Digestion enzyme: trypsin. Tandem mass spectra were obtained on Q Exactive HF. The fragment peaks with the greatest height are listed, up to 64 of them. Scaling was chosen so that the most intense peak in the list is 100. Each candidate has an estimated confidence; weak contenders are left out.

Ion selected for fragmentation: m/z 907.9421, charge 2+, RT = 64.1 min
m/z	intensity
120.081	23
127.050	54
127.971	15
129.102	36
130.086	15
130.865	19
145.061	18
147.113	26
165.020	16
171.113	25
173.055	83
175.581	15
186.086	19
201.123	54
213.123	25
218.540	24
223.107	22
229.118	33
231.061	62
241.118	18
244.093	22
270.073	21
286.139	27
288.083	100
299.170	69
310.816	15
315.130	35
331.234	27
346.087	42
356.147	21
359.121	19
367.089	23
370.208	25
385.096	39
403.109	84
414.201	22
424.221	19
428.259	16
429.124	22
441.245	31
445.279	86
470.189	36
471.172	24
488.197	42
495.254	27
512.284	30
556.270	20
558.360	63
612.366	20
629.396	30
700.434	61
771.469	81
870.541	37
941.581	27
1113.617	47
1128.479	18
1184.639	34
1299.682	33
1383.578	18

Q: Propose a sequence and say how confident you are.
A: GDDDLDAGDAVAAALNALK (99%)

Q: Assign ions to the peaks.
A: b3 (288.083), y4 (445.279), b4 (403.109), b2 (173.055), y8 (771.469), ALN internal (299.170), y5 (558.360), DD internal (231.061), y7 (700.434), DL-CO internal (201.123), y12 (1113.617), DDD internal (346.087), b4-H2O (385.096), y9 (870.541), y1-H2O (129.102), AGDA internal (315.130), DL internal (229.118), y14 (1299.682), y6 (629.396), y3 (331.234), DAV internal (286.139), y10 (941.581), y1 (147.113), AV internal (171.113), AALN internal (370.208), DAG internal (244.093), b3-H2O (270.073), y6-NH3 (612.366), NA internal (186.086), DAGD internal (359.121), a2 (145.061), y1-NH3 (130.086)

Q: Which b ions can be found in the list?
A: b2, b3 and b4.

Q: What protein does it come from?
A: Uncharacterized protein (CNMCM8927_002374, A0AAN5YT83, Aspergillus lentulus), residues 27 to 45; number of other genes with the same peptide: 1.

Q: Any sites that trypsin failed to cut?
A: Missed cleavages: none.